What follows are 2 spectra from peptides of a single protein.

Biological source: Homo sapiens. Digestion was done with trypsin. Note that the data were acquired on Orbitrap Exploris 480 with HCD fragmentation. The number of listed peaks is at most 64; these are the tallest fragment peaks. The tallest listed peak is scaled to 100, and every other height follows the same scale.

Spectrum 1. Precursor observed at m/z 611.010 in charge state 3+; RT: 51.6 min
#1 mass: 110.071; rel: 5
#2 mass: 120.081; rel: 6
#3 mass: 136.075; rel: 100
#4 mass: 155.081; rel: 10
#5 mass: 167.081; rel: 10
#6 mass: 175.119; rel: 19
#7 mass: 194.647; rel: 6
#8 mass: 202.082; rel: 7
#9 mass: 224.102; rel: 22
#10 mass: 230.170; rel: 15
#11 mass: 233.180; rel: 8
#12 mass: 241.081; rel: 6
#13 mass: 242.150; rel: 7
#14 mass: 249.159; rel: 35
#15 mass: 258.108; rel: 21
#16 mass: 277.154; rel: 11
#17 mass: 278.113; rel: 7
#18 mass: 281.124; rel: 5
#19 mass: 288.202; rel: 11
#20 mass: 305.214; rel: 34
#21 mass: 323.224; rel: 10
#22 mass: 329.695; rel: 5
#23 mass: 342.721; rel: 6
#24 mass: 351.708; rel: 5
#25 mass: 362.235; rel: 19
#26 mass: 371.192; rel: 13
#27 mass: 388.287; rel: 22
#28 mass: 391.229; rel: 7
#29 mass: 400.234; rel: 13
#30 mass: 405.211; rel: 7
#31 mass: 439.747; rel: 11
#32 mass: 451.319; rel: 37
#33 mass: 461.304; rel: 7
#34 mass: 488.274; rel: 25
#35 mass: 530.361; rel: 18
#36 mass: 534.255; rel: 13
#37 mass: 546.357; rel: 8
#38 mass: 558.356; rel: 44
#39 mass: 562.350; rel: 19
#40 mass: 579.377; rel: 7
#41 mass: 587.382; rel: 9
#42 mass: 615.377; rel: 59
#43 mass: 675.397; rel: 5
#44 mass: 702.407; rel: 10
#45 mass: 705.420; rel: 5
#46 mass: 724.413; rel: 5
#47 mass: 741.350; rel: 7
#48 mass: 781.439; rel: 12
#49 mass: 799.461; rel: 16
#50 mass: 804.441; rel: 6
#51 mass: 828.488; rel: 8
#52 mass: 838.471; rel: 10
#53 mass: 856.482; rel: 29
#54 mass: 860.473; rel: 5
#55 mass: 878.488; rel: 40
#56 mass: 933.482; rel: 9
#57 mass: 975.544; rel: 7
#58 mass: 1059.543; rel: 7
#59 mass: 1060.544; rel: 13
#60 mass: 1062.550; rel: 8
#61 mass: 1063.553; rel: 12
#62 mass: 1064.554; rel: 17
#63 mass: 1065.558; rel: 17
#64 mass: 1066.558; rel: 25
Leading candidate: (tmtpro)-GPVGPSGPPGK(tmtpro)DGT
Match confidence: confident, 99%
Assignments:
* 305.214 = tag ion
* 362.235 = b1
* 439.747 = y6++
* 488.274 = y7++
* 530.361 = a3
* 558.356 = b3
* 587.382 = a4
* 615.377 = b4
* 702.407 = internal-PGK(tmtpro)D
* 724.413 = y4
* 781.439 = y5
* 799.461 = b6
* 828.488 = a7
* 838.471 = b7-H2O
* 856.482 = b7
* 860.473 = y6-H2O
* 878.488 = y6
* 975.544 = y7

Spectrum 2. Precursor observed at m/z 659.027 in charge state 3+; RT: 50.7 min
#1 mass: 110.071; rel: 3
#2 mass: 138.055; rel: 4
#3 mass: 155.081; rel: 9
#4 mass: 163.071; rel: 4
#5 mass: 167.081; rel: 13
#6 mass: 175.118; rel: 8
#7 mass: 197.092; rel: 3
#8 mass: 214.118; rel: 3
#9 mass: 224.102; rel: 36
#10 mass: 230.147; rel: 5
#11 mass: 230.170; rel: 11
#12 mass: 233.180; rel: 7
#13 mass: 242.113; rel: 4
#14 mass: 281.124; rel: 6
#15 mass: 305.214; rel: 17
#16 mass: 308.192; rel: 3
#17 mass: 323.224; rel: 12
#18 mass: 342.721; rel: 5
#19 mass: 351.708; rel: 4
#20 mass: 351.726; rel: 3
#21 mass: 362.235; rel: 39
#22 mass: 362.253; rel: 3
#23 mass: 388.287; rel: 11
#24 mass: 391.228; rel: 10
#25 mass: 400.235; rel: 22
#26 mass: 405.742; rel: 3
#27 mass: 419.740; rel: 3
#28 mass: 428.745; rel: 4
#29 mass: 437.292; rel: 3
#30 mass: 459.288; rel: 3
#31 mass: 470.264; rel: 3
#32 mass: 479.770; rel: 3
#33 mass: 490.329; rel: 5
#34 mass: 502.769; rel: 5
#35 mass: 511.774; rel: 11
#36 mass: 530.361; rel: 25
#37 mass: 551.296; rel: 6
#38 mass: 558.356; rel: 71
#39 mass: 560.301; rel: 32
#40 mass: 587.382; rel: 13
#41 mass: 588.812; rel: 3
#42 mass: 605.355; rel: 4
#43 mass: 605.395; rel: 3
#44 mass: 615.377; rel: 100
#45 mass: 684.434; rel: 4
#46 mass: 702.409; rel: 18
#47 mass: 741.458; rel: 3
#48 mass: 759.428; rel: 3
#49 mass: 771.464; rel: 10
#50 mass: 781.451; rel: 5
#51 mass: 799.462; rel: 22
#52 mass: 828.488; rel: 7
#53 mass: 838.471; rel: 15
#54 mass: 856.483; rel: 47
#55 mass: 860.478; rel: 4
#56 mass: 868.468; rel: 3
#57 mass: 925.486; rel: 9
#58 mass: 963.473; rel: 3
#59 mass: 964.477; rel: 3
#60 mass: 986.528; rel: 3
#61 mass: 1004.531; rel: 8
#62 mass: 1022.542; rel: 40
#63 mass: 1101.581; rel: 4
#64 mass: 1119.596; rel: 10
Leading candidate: (tmtpro)-GPVGPSGPPGK(tmtpro)DGTSG
Match confidence: confident, 99%
Assignments:
* 155.081 = internal-GP
* 163.071 = y2
* 224.102 = internal-GPS-H2O
* 242.113 = internal-GPS
* 305.214 = tag ion
* 362.235 = b1
* 459.288 = b2
* 490.329 = internal-GK(tmtpro)
* 502.769 = y8-H2O++
* 511.774 = y8++
* 530.361 = a3
* 551.296 = y9-H2O++
* 558.356 = b3
* 560.301 = y9++
* 587.382 = a4
* 588.812 = y10++
* 605.355 = internal-GK(tmtpro)D
* 615.377 = b4
* 684.434 = internal-PPGK(tmtpro)
* 702.409 = internal-PGK(tmtpro)D
* 759.428 = internal-PGK(tmtpro)DG
* 771.464 = a6
* 781.451 = b6-H2O
* 799.462 = b6
* 828.488 = a7
* 838.471 = b7-H2O
* 856.483 = b7
* 860.478 = internal-PGK(tmtpro)DGT
* 868.468 = y6
* 925.486 = y7
* 1004.531 = y8-H2O
* 1022.542 = y8
* 1101.581 = y9-H2O
* 1119.596 = y9

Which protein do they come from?
Collagen alpha-1(III) chain (COL3A1, P02461).

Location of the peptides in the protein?
GPVGPSGPPGKDGT (1140-1153), GPVGPSGPPGKDGTSG (1140-1155).

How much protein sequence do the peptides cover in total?
Residue count: 16 covered of 1466 total (1%).